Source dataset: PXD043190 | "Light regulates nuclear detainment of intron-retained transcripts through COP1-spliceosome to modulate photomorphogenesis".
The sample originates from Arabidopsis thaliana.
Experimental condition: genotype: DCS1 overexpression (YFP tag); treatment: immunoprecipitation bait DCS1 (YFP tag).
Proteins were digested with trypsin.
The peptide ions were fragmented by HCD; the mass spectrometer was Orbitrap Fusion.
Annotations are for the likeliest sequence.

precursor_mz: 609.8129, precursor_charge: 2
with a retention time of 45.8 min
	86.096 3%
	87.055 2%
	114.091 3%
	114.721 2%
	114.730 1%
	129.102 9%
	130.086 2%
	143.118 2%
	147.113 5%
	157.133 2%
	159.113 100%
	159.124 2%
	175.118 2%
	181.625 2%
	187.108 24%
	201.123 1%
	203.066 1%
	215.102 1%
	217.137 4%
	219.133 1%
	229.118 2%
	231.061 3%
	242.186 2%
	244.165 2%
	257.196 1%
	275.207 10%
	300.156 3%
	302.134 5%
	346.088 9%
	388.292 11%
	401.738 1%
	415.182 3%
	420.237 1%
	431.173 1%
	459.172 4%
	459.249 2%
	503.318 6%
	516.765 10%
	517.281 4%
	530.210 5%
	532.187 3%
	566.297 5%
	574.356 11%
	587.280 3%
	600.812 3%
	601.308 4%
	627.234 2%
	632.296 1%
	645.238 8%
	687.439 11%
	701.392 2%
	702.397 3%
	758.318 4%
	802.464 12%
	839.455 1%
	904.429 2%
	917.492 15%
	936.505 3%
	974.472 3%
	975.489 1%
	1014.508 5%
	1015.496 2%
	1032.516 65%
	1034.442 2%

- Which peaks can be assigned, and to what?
  147.113 is y1, 275.207 is y2, 388.292 is y3, 503.318 is y4, 574.356 is y5, 687.439 is y6, 802.464 is y7, 401.738 is y7++, 917.492 is y8, 459.249 is y8++, 1032.516 is y9, 516.765 is y9++, 566.297 is y10++, 187.108 is b2, 302.134 is b3, 532.187 is b5, 129.102 is y1-H2O, 130.086 is y1-NH3, 257.196 is y2-H2O, 1014.508 is y9-H2O, 1015.496 is y9-NH3, 159.113 is a2, 600.812 is precursor-H2O++, 201.123 is internal DL-CO, 203.066 is internal DD-CO, 215.102 is internal VD, 229.118 is internal DL, 231.061 is internal DD, 242.186 is internal LK, 300.156 is internal DLA, 346.088 is internal DDD, 415.182 is internal DDLA, 459.172 is internal DDDL, 86.096 is Imm-L/I, 601.308 is precursor-H2O++ iso1

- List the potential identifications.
  SVDDDLADLKK
Chance of being right: 99%

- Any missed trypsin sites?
  Cleavage did not occur after K10; the total is 1.

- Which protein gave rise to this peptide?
  Membrane-associated protein VIPP1, chloroplastic (VIPP1, O80796), residues 275 to 285; number of other genes with the same peptide: 4.

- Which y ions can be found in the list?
  y1, y2, y3, y4, y5, y6, y7, y8, y9 and y10.

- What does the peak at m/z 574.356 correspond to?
  Peak m/z 574.356 -> y5: the last 5 residues (ADLKK), charge 1+.